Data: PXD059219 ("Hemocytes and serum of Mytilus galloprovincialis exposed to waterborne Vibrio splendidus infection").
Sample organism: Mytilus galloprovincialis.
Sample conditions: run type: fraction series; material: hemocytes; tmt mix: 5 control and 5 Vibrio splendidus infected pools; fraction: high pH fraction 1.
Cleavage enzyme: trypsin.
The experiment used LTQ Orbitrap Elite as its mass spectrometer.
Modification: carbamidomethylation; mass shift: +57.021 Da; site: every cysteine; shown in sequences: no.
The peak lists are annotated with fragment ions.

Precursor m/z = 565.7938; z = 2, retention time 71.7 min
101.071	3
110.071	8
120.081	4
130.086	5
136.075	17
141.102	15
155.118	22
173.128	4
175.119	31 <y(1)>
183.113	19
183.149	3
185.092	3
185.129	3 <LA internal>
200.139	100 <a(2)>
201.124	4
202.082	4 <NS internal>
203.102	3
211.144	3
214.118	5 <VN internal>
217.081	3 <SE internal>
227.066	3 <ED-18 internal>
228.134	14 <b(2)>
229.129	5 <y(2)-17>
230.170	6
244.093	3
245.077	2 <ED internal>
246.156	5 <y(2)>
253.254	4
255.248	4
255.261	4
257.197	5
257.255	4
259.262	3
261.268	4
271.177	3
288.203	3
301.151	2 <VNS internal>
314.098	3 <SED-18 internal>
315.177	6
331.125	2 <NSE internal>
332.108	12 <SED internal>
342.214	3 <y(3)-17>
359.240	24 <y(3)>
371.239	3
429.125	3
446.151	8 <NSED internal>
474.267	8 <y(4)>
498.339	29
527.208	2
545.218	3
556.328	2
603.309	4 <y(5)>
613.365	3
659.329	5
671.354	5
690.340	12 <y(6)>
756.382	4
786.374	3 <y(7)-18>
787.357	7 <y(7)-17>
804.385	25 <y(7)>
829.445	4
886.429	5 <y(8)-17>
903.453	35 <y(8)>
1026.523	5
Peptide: NIVNSEDLAR
Confidence: high, 99%
Mods: none
Share of listed intensity explained: 59%
Backbone bonds with an ion: 8 of 9
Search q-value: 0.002
From protein: phenylalanine--tRNA ligase (MGAL_10B027960, A0A8B6EBF2)
Observed mass: 1129.573 Da